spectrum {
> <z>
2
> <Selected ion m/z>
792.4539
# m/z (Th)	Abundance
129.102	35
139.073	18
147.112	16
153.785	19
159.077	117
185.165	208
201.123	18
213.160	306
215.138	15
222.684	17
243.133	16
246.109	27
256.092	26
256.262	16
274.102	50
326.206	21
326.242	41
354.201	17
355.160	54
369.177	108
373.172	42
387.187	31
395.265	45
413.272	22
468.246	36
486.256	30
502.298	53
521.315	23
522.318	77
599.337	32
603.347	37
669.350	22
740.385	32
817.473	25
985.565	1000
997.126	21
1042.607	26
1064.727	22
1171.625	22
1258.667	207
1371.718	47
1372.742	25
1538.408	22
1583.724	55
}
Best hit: VILSE(+57.02)PATITNAAVK - highly likely, 90%
Elemental formula: C70H122N18O23 | Matched intensity: 77% | Protein: T9SS type B sorting domain-containing protein (Fjoh_4934, A5FA40) | Location: 613-627 | Taxon: Flavobacterium johnsoniae
Fragment assignments: 129.102 y1-H2O | 147.112 y1 | 185.165 a2 | 201.123 int LS | 213.160 b2 | 215.138 int TI | 246.109 int SE(+57.02)-CO | 256.092 int SE(+57.02)-H2O | 274.102 int SE(+57.02) | 326.242 b3 | 355.160 int E(+57.02)PA | 369.177 int LSE(+57.02)-H2O | 387.187 int LSE(+57.02) | 395.265 b4-H2O | 413.272 b4 | 502.298 y5 | 599.337 b5 | 603.347 y6 | 817.473 y8 | 985.565 y10 | 1171.625 y11 | 1258.667 y12

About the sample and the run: The sample derives from Flavobacterium johnsoniae. Cells cross-linked with DSSO, lysed in DDM, anti-GFP agarose pull-down, short SDS-PAGE stacking, in-gel trypsin digest; nanoLC C18 50 cm, Q Exactive Plus, data-dependent top-10 HCD, label-free quantification. The sample: strain: CJ1827 (streptomycin-resistant derivative of ATCC 17061); material: cell lysate; medium: Casitone Yeast Extract (CYE); extract: anti-GFP co-immunoprecipitation after DSSO cross-linking. The proteins were cleaved with trypsin. Acquisition instrument: Q Exactive Plus. The peak lists were processed by MaxQuant, which moves fragments of known charge to their 1+ m/z.